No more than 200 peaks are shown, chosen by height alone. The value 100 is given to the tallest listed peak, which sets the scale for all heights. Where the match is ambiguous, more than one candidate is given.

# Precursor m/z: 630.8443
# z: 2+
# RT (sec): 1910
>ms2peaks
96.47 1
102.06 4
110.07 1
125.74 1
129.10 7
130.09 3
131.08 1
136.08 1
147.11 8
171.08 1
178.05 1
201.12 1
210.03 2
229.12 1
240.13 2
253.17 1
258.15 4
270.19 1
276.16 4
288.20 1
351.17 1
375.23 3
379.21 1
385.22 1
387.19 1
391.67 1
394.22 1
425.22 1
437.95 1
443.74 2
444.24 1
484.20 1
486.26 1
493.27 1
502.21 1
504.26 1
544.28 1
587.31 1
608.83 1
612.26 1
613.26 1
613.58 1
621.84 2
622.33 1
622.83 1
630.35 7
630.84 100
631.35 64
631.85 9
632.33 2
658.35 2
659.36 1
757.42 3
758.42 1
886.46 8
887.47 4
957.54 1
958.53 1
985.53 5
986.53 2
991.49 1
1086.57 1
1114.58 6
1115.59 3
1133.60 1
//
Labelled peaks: 147.11 y1; 276.16 y2; 375.23 y3; 504.26 y4; 991.49 y9; 270.19 b2; 385.22 b3; 587.31 b5; 658.35 b6; 757.42 b7; 379.21 b7++; 886.46 b8; 443.74 b8++; 985.53 b9; 493.27 b9++; 1114.58 b10; 129.10 y1-H2O; 130.09 y1-NH3; 258.15 y2-H2O; 486.26 y4-H2O; 253.17 b2-NH3; 630.35 a6; 957.54 a9; 621.84 parent-H2O++; 622.33 parent-NH3++; 630.84 parent++; 201.12 internal VE-CO; 229.12 internal VE; 102.06 imm(E); 444.24 b8++ 13C; 622.83 parent-NH3++ 13C; 631.35 parent++ 13C; 631.85 parent++ 13C2; 659.36 b6 13C; 758.42 b7 13C; 887.47 b8 13C; 958.53 a9 13C; 986.53 b9 13C
Possible sequences:
1) LRDTTAVEVEK (high, 99%)
Molecular formula: C53H93N15O20
Error: +1.5 ppm
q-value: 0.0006
Source protein: MICOS complex subunit MIC60 (WBGene00099172, A0A8R1U8J0)
Order taken from the database: L1-R2

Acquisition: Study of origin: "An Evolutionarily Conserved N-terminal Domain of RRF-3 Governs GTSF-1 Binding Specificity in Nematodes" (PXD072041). Organisms in this study: Caenorhabditis briggsae and Pristionchus pacificus. Conditions of this sample: material: whole animals (gravid adults); genotype: wild type; treatment: IgG control (rabbit IgG); time: adult; extract: immunoprecipitation. Enzyme used for proteolysis: trypsin. These are HCD spectra acquired on Q Exactive Plus.